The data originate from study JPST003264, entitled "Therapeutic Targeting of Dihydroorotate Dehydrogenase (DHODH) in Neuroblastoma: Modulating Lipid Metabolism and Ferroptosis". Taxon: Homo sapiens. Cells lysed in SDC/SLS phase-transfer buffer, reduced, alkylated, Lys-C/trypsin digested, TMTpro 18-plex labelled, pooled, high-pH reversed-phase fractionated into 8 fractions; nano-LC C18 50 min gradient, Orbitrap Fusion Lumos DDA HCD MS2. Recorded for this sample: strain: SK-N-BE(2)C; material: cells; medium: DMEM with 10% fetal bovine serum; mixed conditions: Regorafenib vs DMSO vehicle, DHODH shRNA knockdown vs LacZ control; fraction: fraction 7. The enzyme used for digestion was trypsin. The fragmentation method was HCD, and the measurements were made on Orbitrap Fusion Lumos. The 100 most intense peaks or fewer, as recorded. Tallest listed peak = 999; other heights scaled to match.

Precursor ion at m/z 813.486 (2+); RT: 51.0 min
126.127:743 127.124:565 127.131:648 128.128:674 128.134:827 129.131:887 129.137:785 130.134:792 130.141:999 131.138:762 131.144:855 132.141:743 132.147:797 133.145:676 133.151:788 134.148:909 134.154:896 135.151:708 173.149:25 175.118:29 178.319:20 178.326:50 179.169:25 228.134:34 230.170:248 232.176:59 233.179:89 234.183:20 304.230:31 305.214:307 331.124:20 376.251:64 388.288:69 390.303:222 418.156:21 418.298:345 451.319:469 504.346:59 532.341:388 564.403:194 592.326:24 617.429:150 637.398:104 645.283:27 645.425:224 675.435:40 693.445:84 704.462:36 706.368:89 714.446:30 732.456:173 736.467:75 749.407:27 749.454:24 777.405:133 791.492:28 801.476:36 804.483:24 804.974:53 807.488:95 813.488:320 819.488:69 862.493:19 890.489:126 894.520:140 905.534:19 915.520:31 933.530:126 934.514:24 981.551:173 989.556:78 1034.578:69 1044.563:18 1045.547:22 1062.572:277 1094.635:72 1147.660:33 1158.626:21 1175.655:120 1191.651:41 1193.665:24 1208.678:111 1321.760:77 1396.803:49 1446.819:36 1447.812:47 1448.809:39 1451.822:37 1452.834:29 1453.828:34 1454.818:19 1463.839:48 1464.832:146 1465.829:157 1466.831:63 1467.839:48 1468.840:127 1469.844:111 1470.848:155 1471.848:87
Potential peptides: {"(+304.21)-LNLSSNELK(+304.21)": 0.99}
Modified residues: a TMTpro tag on the N-terminus and a TMTpro tag on K9
Chemical formula: C59[13C]14H126N14[15N]4O22
Theoretical neutral mass: 1624.9645 Da
Intensity explained: 87%
Bond coverage: 8 of 8
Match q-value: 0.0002
Protein's organism: Homo sapiens
Peak identities: 451.32: y1 +K(+304.21), 564.40: y2 +L, 693.45: y3 +E, 807.49: y4 +N, 894.52: y5 +S, 981.55: y6 +S, 1094.64: y7 +L, 1208.68: y8 +N, 418.30: b1 +(+304.21)-L, 532.34: b2 +N, 645.43: b3 +L, 732.46: b4 +S, 819.49: b5 +S, 933.53: b6 +N, 1062.57: b7 +E, 1175.66: b8 +L, 675.44: y3-H2O, 1191.65: y8-NH3, 714.45: b4-H2O, 801.48: b5-H2O, 915.52: b6-H2O, 1044.56: b7-H2O, 1045.55: b7-NH3, 1158.63: b8-NH3, 390.30: a1, 504.35: a2, 617.43: a3, 704.46: a4, 791.49: a5, 905.53: a6, 1034.58: a7, 1147.66: a8, 804.48: precursor-H2O++, 804.97: precursor-NH3++, 813.49: precursor++, 228.13: int. NL, 331.12: int. SNE, 418.16: int. SSNE, 305.21: intact tag, 126.13: reporter ion, 127.12: reporter ion, 127.13: reporter ion, 128.13: reporter ion, 128.13: reporter ion, 129.13: reporter ion, 129.14: reporter ion, 130.13: reporter ion, 130.14: reporter ion, 131.14: reporter ion, 131.14: reporter ion, 132.14: reporter ion, 132.15: reporter ion, 133.15: reporter ion, 133.15: reporter ion, 134.15: reporter ion, 134.15: reporter ion, 135.15: reporter ion
Probably co-isolated: (+304.21)-ASENAIVWK(+304.21) [z=2] - 592.33: b3, 637.40: y2, 706.37: b4, 736.47: y3, 777.41: b5, 890.49: b6, 989.56: b7